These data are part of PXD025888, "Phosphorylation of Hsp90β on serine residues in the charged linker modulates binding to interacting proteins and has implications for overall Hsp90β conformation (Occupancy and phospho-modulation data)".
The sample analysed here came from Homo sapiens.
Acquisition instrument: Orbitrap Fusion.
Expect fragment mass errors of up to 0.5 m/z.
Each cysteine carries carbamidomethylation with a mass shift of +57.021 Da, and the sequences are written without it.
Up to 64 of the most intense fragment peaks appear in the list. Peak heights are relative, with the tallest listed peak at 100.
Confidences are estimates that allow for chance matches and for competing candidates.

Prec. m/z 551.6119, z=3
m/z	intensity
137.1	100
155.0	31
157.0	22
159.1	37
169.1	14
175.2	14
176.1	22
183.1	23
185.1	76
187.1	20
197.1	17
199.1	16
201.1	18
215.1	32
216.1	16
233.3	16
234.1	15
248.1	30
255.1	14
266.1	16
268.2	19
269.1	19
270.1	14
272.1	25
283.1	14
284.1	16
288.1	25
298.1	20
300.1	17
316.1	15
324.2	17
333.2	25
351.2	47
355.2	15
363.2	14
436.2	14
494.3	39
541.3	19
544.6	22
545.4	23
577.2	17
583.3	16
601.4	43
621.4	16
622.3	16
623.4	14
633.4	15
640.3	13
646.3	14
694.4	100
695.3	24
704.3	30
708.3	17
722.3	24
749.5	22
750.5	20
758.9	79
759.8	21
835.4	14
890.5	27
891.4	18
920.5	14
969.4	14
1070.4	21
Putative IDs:
1. K(+8.01)EWLTNFMEDR(+10.01)R(+10.01) 0.99
Monoisotopic mass: 1651.8135 Da
Error: +0.2 ppm
Cleavages seen: 7 of 11
Stretches of unproven order: N6-D10
Peak assignments: y1 (185.1); y2 (351.2); y7++ (494.3); y8++ (544.6); y9++ (601.4); y10++ (694.4); y11++ (758.9); b2 (266.1); y2-H2O (333.2); y5-H2O (708.3); b2-H2O (248.1); immonium W (159.1)